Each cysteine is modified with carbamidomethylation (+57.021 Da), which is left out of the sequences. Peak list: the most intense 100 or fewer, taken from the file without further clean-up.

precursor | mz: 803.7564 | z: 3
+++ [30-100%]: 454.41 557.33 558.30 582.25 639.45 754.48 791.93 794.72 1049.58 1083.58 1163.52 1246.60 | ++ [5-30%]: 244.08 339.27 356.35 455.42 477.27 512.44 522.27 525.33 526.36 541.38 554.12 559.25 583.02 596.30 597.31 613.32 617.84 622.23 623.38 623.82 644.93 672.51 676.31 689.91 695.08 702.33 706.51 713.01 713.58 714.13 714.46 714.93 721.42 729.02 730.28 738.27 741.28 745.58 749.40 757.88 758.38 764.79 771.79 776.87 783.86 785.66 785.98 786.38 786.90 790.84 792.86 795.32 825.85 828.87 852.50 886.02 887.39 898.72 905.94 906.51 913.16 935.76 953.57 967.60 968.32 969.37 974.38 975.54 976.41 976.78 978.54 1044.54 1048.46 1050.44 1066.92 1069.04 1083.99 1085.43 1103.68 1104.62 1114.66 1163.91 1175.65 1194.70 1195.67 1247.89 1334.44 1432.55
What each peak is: y2 244.08, y4 454.41, y5 525.33, y7 639.45, y8 754.48, y10 953.57, y12 1163.52, y13^2 617.84, b5 541.38, b8 906.51, b11 1175.65, b12 1246.60, b12^2 623.82, b13^2 672.51, b14^2 729.02, b17^2 886.02, b20^2 978.54, b22^2 1083.58, y11-17 1049.58, b3-18 or y3-18 339.27, y6 or y12^2 582.25, y4+i 455.42, y5+i 526.36, y11-17+i 1050.44
Match: KLDAISYDPTAAPLQADGGAPLPK (firm)
Calculated mass: 2408.2587 Da; Precursor mass error: -4.7 ppm; Explained intensity: 32%; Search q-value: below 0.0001; Organism: Prymnesium parvum; Neutral mass: 2408.247 Da; Order not fixed by the main ion series: K1-I5, S6-D8, P9-A11, Q15-A16, P21-L22, P23-K24

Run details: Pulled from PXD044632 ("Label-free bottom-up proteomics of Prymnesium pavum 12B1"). Sample source (organism): Prymnesium parvum. Sample conditions: strain: 12B1; material: lyophilized cell pellet; extract: tryptic peptides (urea/SDS lysate). For digestion, trypsin was used. The instrument was Orbitrap Fusion, and the fragmentation method was CID. Fragment tolerance: 0.5 m/z.